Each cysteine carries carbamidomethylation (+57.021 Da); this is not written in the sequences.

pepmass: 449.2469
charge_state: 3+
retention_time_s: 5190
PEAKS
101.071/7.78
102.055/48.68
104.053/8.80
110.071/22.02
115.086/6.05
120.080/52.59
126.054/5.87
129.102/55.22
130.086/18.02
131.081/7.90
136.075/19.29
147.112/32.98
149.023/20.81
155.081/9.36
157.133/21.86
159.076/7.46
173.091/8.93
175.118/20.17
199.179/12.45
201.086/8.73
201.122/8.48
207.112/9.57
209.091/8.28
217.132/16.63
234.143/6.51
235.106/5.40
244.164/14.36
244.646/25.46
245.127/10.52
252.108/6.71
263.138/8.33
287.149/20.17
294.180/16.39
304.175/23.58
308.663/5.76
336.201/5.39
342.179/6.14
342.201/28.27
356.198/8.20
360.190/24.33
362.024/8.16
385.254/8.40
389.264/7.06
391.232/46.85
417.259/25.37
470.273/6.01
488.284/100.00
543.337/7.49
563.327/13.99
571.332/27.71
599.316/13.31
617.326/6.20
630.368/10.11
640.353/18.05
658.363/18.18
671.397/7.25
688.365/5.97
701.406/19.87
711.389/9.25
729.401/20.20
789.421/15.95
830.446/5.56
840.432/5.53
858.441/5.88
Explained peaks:
- imm. E, 102.055
- imm. F, 120.080
- y1-18, 129.102
- y1-17, 130.086
- SA-28 internal, 131.081
- y1, 147.112
- PG internal, 155.081
- SA internal, 159.076
- AE-28 internal, 173.091
- AE internal, 201.086
- PF-28 internal, 217.132
- y4(2+), 244.646
- PF internal, 245.127
- b2-17, 287.149
- y2, 294.180
- b2, 304.175
- PPF internal, 342.179
- b7-18(2+), 356.198
- a3, 389.264
- y3, 391.232
- b3, 417.259
- y4-18, 470.273
- y4, 488.284
- a5, 543.337
- b5, 571.332
- y5-18, 599.316
- y5, 617.326
- a6, 630.368
- b6-18, 640.353
- b6, 658.363
- y6, 688.365
- a7, 701.406
- b7-18, 711.389
- b7, 729.401
- a8, 830.446
- b8-18, 840.432
- b8, 858.441
Assignment: FRLPGSAEPPFK
How sure: secure
Intensity explained: 69%
Cleavages seen: 9 of 11
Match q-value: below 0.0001
From protein: Ragulator complex protein LAMTOR4 (LAMTOR4, A0A671UC08)
Taxon: Sparus aurata
Neutral mass: 1344.719 Da

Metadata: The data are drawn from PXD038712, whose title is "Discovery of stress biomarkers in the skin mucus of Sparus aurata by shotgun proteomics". Sample origin: Sparus aurata. The sample: material: skin mucus; treatment: hypoxia. Peptides were generated by digestion with trypsin. Which instrument? Q Exactive.